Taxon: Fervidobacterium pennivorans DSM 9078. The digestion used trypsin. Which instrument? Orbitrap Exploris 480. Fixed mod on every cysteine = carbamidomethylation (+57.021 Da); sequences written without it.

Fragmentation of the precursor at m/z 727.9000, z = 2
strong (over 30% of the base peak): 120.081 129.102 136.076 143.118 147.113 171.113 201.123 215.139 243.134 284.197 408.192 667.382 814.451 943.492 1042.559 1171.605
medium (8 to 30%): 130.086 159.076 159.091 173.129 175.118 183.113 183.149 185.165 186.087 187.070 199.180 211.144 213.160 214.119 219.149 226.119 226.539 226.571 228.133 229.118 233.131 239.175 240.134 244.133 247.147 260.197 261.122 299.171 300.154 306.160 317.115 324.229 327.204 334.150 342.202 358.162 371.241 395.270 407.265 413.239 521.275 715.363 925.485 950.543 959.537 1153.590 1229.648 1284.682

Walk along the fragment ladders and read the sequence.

The precursor appears at m/z 727.9000 with charge 2+; its neutral mass is 1453.785 Da.

y series, read from the C-terminus, beginning at water plus a proton (19.018):
y1 147.113: +128.095 = K
y2 260.197: +113.084 = L/I
y3 407.265: +147.068 = F
y5 667.382: +260.117 = a gap consistent with L/I + M(+15.99), or P + Y
y6 814.451: +147.069 = F
y7 943.492: +129.041 = E
y8 1042.559: +99.067 = V
y9 1171.605: +129.046 = E
y10 1284.682: +113.077 = L/I
MH+ minus the last y ion: 170.11 = a gap consistent with A + V, or G + L/I

In the b series, reading runs from the N-terminus and begins at a proton (1.007):
b2 171.113: +170.106 = a gap consistent with A + V, or G + L/I
b3 284.197: +113.084 = L/I
b4 413.239: +129.042 = E

So far the sequence reads <170.106>LEVEF<260.117>FLK, with masses in place of the unread parts. Leu and Ile weigh the same, so both are written L.

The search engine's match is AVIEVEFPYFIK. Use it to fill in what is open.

Gap 170.106 -> AV (170.106)
Gap 260.117 -> PY (260.116)
Calculated mass 1453.786 Da; observed 1453.785 Da.

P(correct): 99%
Ions assigned: 171.11 b2, 143.12 a2, 243.13 IE internal, 667.38 y5, 120.08 imm F, 129.10 y1-H2O, 1042.56 y8, 814.45 y6, 136.08 imm Y, 1171.61 y9, 943.49 y7, 215.14 IE-CO internal, 408.19 FPY internal, 284.20 b3, 147.11 y1, 201.12 EV-CO internal, 413.24 b4, 229.12 EV internal, 1284.68 y10, 342.20 VIE internal, 407.27 y3, 261.12 PY internal, 358.16 EVE internal, 1153.59 y9-H2O, 130.09 y1-NH3, 925.49 y7-H2O, 213.16 VI internal, 521.28 PYFI internal, 185.17 VI-CO internal, 260.20 y2